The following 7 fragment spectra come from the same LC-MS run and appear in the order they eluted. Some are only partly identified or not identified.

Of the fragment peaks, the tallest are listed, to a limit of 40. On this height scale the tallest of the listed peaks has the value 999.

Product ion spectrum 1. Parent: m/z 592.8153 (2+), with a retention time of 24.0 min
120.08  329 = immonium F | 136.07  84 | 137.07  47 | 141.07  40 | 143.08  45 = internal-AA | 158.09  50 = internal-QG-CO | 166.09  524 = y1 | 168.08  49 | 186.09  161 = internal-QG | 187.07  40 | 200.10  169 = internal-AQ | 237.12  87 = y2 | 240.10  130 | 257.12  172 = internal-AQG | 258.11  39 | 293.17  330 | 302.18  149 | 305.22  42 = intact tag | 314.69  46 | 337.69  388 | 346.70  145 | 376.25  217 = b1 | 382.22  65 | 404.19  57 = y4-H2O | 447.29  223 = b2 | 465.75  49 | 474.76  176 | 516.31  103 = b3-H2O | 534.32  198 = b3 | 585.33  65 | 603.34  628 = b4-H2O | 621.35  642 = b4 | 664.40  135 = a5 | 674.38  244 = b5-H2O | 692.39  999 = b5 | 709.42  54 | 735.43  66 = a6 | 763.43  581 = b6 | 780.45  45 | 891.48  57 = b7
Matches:
* [TMTpro]-AASSAAQGAF (99%)
Specificity: one end was not made by the enzyme

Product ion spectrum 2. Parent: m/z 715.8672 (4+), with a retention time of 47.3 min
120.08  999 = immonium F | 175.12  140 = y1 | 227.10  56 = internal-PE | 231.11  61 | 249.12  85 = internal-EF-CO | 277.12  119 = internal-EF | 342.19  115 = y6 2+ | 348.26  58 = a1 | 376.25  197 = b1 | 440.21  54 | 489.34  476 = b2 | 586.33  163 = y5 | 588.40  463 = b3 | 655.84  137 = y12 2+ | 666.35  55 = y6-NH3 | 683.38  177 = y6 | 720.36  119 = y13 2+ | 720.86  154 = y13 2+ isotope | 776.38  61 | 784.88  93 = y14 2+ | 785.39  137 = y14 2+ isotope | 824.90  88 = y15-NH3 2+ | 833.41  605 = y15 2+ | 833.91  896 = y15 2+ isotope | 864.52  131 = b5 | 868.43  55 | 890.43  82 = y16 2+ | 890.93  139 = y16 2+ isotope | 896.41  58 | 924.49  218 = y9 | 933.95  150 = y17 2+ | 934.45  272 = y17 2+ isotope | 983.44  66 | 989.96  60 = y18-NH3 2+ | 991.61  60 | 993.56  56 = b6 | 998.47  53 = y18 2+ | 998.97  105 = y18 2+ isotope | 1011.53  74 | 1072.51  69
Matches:
* [TMTpro]-ALVEFESNPEETREPGSPPSVQR isolated at M+1 (98%)

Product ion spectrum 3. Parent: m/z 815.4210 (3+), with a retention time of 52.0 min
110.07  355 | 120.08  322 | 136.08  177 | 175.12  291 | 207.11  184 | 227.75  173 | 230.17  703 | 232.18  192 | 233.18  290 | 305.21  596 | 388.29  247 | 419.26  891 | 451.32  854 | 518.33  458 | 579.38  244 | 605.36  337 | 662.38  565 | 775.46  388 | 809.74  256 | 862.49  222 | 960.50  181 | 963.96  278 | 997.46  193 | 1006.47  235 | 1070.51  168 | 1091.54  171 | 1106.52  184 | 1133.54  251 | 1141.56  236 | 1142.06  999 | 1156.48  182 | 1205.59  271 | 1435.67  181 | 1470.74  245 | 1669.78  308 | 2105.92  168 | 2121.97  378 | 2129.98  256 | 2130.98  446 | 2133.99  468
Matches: none found

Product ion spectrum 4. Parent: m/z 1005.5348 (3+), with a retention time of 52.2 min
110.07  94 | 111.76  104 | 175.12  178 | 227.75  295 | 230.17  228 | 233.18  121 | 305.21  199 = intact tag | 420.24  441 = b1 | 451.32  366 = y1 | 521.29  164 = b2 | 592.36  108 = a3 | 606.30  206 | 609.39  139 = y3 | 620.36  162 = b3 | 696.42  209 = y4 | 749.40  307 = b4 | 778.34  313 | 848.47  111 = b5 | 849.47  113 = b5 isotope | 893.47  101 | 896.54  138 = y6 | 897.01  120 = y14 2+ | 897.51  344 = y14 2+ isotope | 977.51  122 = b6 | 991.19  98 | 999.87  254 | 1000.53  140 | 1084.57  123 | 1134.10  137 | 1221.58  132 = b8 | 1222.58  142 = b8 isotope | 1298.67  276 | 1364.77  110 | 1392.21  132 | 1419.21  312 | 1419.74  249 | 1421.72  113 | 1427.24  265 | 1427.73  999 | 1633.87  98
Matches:
* [TMTpro]-DTVEVEEDSVSRPQLESLSGTK[TMTpro] isolated at M+1 (98%)

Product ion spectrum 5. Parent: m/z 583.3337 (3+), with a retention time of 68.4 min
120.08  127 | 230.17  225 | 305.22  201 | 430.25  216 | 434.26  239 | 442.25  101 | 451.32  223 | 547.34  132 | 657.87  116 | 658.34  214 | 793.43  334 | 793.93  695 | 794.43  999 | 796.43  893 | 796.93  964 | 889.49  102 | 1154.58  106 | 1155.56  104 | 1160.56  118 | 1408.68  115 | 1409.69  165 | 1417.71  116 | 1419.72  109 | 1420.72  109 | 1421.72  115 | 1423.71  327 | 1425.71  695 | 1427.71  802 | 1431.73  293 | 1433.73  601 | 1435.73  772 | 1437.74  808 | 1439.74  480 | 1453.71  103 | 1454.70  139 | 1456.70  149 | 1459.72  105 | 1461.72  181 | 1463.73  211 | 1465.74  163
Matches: unassigned

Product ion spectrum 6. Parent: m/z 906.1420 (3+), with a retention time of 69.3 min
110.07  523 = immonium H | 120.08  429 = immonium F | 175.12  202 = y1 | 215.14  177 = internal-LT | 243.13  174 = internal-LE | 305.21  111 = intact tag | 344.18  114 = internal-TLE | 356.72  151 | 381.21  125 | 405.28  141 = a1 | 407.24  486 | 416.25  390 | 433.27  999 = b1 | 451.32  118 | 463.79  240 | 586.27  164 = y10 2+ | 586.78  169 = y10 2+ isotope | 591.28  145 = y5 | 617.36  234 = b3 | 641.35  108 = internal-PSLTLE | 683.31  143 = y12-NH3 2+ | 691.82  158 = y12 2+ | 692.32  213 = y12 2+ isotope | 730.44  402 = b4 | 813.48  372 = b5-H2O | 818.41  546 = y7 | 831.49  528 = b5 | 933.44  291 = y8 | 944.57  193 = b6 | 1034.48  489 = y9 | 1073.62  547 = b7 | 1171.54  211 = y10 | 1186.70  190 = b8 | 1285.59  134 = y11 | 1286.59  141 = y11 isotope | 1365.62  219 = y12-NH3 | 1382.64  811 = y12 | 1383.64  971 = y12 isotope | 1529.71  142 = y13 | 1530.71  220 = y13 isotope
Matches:
* [TMTpro]-QPSLTLELFPNHTDNLNSSQR isolated at M+1 (99%)

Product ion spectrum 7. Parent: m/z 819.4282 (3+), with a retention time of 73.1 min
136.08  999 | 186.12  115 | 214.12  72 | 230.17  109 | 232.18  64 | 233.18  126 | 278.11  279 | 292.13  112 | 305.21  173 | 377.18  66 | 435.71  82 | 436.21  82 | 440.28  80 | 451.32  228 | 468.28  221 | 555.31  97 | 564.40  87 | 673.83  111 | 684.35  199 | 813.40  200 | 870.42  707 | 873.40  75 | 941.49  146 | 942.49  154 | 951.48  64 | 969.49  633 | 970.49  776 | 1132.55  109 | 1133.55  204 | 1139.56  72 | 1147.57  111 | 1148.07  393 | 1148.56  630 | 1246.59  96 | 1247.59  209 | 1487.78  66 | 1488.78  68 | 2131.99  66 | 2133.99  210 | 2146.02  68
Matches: no reliable match

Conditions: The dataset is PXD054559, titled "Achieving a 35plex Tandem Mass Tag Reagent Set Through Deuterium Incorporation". Sample organism: Homo sapiens. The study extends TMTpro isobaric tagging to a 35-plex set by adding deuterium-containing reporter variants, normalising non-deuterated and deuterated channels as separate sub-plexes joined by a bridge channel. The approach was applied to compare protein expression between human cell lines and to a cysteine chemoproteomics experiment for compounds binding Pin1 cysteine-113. Recorded for this sample: material: cells. Digest: trypsin. Tandem mass spectra were obtained by HCD.